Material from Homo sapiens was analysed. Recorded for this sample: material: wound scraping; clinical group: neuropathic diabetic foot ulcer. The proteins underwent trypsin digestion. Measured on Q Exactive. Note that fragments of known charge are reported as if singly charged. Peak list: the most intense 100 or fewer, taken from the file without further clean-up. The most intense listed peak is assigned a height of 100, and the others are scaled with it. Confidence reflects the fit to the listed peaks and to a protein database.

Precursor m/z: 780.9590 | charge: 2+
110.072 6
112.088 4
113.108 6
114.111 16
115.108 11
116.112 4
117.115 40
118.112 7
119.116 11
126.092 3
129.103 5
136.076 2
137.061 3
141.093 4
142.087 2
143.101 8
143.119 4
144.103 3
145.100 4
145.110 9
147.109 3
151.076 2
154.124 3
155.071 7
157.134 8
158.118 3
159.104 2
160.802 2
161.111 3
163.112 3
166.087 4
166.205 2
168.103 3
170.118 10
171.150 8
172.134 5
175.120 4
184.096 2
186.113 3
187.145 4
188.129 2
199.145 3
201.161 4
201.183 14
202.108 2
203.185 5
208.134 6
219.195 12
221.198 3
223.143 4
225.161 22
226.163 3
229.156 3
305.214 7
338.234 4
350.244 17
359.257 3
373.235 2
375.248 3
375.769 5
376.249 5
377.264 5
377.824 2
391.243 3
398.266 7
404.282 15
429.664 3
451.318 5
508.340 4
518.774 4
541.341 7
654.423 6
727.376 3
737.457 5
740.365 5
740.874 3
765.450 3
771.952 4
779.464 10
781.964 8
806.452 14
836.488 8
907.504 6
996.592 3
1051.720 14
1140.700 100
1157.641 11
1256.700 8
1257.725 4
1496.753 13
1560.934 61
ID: (itraq8)-VHLTPEEK(itraq8), low
Neutral mass: 1559.903 Da
Assignments:
ion	m/z
y1	451.318
y4	806.452
y5	907.504
y7	1157.641
b1	404.282
b2	541.341
b3	654.423
b4-H2O	737.457
precursor-H2O++	771.952
immonium H	110.072
whole tag	305.214
tag reporter	113.108
tag reporter	114.111
tag reporter	115.108
tag reporter	116.112
tag reporter	117.115
tag reporter	118.112
tag reporter	119.116